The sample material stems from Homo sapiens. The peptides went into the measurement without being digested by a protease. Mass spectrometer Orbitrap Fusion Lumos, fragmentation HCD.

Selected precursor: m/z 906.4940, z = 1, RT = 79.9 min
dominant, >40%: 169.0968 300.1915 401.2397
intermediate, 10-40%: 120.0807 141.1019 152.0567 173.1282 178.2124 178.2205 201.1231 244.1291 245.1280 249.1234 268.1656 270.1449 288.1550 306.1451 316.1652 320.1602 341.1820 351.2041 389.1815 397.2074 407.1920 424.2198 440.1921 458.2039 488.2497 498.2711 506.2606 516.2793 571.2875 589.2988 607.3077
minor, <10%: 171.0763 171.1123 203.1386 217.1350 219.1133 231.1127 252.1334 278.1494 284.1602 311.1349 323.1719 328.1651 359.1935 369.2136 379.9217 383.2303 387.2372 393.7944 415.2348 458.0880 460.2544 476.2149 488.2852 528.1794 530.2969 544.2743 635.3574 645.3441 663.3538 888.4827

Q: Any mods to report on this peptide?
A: No, none.

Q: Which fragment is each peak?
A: 120.0807: Imm-F; 173.1282: a2; 201.1231: b2; 203.1386: y2; 252.1334: internal TPA-H2O; 270.1449: internal TPA; 288.1550: b3; 300.1915: y3; 306.1451: internal SAF; 320.1602: internal AFT; 341.1820: b4-H2O; 359.1935: b4; 383.2303: y4-H2O; 401.2397: y4; 407.1920: internal SAFT; 488.2497: b5-H2O; 506.2606: b5; 530.2969: y5-H2O; 589.2988: b6-H2O; 607.3077: b6; 888.4827: precursor-H2O

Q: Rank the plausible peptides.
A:
1) SLSAFTPAL (99%)

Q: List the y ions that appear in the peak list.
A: y2, y3 and y4.

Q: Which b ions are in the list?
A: b2, b3, b4, b5 and b6.

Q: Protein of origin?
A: Germinal-center associated nuclear protein (MCM3AP, O60318), residues 218 to 226.